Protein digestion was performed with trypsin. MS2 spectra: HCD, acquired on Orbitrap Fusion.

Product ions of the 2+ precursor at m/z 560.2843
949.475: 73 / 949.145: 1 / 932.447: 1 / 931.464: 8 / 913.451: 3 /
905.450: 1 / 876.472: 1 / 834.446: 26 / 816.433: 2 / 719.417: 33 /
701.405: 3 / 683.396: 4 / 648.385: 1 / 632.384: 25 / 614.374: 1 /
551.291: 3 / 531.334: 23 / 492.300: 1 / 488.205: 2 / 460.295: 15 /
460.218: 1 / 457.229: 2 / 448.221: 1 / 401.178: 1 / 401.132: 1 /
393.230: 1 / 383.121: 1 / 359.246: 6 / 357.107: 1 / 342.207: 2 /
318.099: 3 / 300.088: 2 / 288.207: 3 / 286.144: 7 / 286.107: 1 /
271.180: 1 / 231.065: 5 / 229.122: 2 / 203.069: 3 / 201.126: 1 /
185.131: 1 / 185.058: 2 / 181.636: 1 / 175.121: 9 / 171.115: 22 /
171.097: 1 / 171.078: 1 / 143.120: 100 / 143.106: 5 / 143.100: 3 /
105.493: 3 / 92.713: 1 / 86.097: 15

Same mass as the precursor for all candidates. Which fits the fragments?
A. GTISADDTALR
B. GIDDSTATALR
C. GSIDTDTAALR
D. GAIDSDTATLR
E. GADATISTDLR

GIDDSTATALR, listed as B. Counting the matched b and y ions gives 4 for A, 12 for B, 4 for C, 3 for D and 3 for E.

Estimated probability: 0.99
Annotated peaks: [(175.121, "y1 +R"), (288.207, "y2 +L"), (359.246, "y3 +A"), (460.295, "y4 +T"), (531.334, "y5 +A"), (632.384, "y6 +T"), (719.417, "y7 +S"), (834.446, "y8 +D"), (949.475, "y9 +D"), (171.115, "b2 +GI"), (286.144, "b3 +D"), (401.178, "b4 +D"), (488.205, "b5 +S"), (271.180, "y2-NH3"), (614.374, "y6-H2O"), (701.405, "y7-H2O"), (816.433, "y8-H2O"), (931.464, "y9-H2O"), (932.447, "y9-NH3"), (143.120, "a2"), (551.291, "precursor-H2O^2"), (185.058, "internal DS-H2O"), (185.131, "internal AL"), (201.126, "internal ID-CO"), (203.069, "internal DS"), (229.122, "internal ID"), (231.065, "internal DD"), (300.088, "internal DDS-H2O"), (318.099, "internal DDS"), (86.097, "imm. L/I")]